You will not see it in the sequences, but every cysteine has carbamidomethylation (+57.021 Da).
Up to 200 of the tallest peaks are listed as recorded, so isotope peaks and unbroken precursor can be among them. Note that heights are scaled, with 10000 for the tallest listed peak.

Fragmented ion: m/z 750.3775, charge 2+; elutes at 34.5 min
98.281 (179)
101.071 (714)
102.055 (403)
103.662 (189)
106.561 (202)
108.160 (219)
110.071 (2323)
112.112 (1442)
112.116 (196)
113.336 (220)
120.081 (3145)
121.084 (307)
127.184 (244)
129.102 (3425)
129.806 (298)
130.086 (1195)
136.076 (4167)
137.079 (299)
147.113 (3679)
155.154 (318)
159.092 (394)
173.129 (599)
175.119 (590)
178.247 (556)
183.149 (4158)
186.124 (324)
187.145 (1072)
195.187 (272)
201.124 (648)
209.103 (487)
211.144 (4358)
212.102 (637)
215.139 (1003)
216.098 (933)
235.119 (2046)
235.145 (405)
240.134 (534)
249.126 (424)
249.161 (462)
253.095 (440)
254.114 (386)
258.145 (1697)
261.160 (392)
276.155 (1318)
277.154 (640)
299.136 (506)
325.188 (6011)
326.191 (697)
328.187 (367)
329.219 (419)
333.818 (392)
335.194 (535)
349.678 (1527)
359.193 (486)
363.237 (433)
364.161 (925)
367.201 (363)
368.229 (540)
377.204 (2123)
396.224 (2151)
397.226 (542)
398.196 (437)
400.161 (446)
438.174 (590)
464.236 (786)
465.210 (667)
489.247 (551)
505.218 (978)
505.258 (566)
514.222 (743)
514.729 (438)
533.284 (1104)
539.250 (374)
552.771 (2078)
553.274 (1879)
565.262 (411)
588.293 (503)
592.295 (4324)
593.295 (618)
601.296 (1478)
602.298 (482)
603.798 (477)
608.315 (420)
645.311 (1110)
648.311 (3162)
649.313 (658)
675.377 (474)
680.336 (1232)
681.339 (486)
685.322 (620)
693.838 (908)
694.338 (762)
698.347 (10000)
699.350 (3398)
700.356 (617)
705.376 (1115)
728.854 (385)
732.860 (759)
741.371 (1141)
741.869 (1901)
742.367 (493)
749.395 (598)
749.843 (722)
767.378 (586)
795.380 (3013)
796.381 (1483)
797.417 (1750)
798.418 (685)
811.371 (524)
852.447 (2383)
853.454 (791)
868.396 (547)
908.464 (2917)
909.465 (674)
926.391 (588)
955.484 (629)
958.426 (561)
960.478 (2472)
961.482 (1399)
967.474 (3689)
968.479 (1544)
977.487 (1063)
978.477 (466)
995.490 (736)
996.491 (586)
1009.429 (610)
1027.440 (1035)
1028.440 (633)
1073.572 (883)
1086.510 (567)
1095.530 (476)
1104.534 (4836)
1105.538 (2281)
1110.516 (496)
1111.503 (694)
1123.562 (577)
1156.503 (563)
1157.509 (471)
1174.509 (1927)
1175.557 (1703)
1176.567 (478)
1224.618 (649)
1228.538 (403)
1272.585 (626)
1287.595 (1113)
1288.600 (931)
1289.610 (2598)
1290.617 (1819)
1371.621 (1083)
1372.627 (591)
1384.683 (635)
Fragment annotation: 147.113 (y1), 276.155 (y2), 377.204 (y3), 505.258 (y4), 592.295 (y5), 705.376 (y6), 852.447 (y7), 967.474 (y8), 1104.534 (y9), 552.771 (y9^2), 588.293 (y10^2), 1289.610 (y11), 645.311 (y11^2), 211.144 (b2), 325.188 (b3), 396.224 (b4), 533.284 (b5), 648.311 (b6), 795.380 (b7), 398.196 (b7^2), 908.464 (b8), 995.490 (b9), 1123.562 (b10), 129.102 (y1-18), 130.086 (y1-17), 258.145 (y2-18), 359.193 (y3-18), 1272.585 (y11-17), 977.487 (b9-18), 978.477 (b9-17), 489.247 (b9-18^2), 603.798 (b11-18^2), 112.112 (a1), 183.149 (a2), 368.229 (a4), 741.371 (prec-18^2), 741.869 (prec-17^2), 173.129 (IS-28 internal), 201.124 (IS internal), 209.103 (AH internal), 216.098 (SQ internal), 253.095 (HD internal), 261.160 (FI internal), 400.161 (HDF internal), 438.174 (NAHD internal), 101.071 (imm Q), 102.055 (imm E), 110.071 (imm H), 120.081 (imm F), 121.084 (imm F isotope), 326.191 (b3 isotope), 397.226 (b4 isotope), 553.274 (y9^2 isotope), 593.295 (y5 isotope), 649.313 (b6 isotope), 742.367 (prec-17^2 isotope), 796.381 (b7 isotope), 853.454 (y7 isotope), 909.465 (b8 isotope), 968.479 (y8 isotope), 996.491 (b9 isotope), 1105.538 (y9 isotope), 1290.617 (y11 isotope)
Best hit: [Delta:H(2)C(2)]-IANAHDFISQTEK (confidence 65%)

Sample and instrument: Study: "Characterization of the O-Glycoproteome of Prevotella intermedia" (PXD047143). The sample material stems from Prevotella intermedia ATCC 25611 = DSM 20706. Conditions of this sample: strain: ATCC 25611. Digestion of the proteins employed trypsin. Run on Orbitrap Fusion Lumos.